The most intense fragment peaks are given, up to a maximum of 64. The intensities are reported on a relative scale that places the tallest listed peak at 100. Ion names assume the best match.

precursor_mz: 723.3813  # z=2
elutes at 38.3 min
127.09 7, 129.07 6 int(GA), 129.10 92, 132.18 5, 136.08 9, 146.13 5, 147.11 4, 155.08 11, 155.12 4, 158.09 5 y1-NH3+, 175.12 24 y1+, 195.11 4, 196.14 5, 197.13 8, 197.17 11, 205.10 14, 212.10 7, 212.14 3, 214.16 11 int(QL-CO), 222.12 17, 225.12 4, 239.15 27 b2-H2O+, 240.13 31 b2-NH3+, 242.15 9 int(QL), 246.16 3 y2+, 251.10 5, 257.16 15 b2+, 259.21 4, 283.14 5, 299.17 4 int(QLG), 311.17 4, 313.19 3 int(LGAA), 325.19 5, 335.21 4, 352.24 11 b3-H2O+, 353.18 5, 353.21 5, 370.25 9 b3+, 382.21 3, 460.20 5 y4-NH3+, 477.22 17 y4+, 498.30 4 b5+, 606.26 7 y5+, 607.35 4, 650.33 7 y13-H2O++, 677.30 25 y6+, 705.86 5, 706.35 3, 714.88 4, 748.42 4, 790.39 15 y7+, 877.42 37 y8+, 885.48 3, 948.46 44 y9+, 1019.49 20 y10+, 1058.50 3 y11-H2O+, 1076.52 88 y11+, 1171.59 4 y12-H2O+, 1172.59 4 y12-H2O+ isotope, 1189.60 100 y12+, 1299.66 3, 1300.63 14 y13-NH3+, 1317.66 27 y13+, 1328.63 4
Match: KQLGAASIAEC[+57.0215]AAR - very strong, 99%
Calculated mass: 1444.7456 Da
Matched intensity: 67%
Bond coverage: 12 of 13
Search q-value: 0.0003
Neutral mass: 1444.748 Da
Stretches of unproven order: C11-A12

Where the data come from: Digest: trypsin. Fragmentation by HCD; spectra measured on Q Exactive.